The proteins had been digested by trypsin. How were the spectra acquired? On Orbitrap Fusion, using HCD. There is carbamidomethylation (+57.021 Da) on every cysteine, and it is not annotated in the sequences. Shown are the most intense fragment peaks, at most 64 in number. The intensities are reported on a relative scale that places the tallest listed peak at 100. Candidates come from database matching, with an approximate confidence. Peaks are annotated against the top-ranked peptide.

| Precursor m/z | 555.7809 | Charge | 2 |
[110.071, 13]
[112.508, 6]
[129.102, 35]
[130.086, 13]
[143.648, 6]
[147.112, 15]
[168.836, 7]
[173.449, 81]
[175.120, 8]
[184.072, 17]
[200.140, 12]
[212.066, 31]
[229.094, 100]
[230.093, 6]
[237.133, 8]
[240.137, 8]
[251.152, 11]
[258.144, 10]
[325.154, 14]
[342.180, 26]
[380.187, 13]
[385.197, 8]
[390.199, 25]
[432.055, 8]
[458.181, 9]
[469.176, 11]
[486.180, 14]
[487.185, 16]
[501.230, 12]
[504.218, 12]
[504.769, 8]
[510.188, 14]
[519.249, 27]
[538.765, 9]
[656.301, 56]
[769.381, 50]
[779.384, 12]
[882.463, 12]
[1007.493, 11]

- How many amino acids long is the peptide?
  9 residues in total.

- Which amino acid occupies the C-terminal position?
  K, that is, lysine.

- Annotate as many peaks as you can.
  147.112 y1; 390.199 y3; 519.249 y4; 656.301 y5; 769.381 y6; 385.197 y6²⁺; 882.463 y7; 229.094 b2; 342.180 b3; 129.102 y1-H2O; 130.086 y1-NH3; 258.144 y2-H2O; 501.230 y4-H2O; 212.066 b2-NH3; 325.154 b3-NH3; 251.152 IH internal; 110.071 imm H

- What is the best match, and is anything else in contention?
  NNIIHENEK
Confidence in the match: 99%

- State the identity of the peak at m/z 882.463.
  The ion y7 gives the peak at m/z 882.463; it corresponds to the last 7 residues (IIHENEK), charge 1+.

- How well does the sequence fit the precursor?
  The computed m/z is 555.7805; the error is therefore +0.6 ppm.